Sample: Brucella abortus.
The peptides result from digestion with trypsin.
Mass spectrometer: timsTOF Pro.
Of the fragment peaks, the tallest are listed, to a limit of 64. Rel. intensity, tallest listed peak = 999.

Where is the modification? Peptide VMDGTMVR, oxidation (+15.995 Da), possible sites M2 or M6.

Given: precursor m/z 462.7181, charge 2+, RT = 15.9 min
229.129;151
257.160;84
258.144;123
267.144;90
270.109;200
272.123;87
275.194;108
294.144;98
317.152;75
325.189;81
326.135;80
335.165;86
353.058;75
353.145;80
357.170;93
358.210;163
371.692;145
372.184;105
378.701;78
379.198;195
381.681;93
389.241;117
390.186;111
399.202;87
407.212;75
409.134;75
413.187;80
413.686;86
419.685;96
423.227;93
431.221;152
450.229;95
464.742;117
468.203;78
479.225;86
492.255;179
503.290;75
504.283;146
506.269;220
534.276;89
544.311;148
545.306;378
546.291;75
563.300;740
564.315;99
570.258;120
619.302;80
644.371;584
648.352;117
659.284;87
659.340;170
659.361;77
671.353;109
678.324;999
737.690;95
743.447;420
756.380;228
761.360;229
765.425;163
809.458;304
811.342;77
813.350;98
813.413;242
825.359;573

It sits on M2: VM[+15.9949]DGTMVR. Modification at M2 explains y4 at 506.269, y5 at 563.300 and y6 at 678.324; modification at M6 does not.

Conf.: near certain, 98%
Annotated peaks: {"678.324": "y6", "563.300": "y5", "825.359": "y7", "761.360": "y7-64", "506.269": "y4", "257.160": "y2-17", "413.187": "y7^2"}